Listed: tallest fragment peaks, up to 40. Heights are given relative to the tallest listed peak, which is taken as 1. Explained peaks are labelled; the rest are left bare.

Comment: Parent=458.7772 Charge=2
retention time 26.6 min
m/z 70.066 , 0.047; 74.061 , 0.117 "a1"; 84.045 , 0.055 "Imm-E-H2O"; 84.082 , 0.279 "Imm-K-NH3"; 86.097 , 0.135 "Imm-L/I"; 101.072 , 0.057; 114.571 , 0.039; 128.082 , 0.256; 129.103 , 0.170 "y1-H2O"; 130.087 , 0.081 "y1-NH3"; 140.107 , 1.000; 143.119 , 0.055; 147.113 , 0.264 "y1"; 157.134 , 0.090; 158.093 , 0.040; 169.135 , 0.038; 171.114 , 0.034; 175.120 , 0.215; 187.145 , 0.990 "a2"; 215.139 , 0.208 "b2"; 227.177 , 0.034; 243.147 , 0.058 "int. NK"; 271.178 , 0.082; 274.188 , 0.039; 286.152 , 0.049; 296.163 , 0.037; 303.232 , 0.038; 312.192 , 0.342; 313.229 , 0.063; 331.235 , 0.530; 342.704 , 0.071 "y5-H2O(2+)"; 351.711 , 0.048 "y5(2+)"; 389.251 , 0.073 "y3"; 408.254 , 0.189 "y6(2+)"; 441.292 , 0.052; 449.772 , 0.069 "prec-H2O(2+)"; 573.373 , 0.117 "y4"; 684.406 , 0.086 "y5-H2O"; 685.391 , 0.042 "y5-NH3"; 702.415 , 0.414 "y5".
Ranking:
#1 TLEK(prop)NKK: 70%
#2 TLEKNK(prop)K: 15%
These differ only in where the modification sits.

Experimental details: The origin of the sample is Homo sapiens. Conditions of this sample: strain: U2OS; material: cells (histone gel bands from total extract). Cleavage enzyme: trypsin. The mass spectrometer used was Q Exactive HF, with HCD as the fragmentation method.